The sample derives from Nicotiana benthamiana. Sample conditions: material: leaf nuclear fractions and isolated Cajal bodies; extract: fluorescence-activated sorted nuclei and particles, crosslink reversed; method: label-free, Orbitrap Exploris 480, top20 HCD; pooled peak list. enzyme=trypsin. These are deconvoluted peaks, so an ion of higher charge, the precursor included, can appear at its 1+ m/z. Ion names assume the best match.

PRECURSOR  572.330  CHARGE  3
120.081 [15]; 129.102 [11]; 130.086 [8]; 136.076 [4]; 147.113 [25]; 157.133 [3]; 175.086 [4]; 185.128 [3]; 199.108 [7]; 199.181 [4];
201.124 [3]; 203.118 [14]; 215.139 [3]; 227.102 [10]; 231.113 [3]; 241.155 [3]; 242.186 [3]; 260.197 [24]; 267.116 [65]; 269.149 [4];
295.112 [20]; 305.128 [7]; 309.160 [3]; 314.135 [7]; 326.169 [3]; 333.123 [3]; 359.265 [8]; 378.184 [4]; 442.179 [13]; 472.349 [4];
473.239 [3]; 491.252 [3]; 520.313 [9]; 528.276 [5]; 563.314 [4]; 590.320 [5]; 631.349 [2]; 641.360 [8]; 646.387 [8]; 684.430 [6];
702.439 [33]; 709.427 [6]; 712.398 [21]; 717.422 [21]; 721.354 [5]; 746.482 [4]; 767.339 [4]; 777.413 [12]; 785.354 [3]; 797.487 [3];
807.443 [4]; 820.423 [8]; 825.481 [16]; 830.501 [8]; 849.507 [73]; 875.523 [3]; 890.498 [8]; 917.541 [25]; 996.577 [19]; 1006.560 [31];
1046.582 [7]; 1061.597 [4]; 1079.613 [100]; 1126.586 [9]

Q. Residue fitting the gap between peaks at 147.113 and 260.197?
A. The gap equals 113.084 and corresponds to leucine or isoleucine (L/I), which has a residue mass of 113.084.

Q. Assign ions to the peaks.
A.
mz,ion
147.113,y1 +K
260.197,y2 +I
520.313,y4 +PY
777.413,y6 +EQ
890.498,y7 +L
528.276,b4
641.360,b5 +L
712.398,b6 +A
825.481,b7 +L
129.102,y1-H2O
130.086,y1-NH3
242.186,y2-H2O
631.349,y5-NH3
797.487,a7
136.076,imm Y

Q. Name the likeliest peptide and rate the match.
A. {"RLEELALLEQPYIK": 0.99}

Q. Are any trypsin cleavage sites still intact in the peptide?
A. 1, after R1.

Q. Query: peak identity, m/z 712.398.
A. The m/z 712.398 peak is b6, meaning the first 6 residues (RLEELA), charge 1+.

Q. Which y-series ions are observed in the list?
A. y1, y2, y4, y6 and y7.

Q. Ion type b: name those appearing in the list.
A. b4, b5, b6 and b7.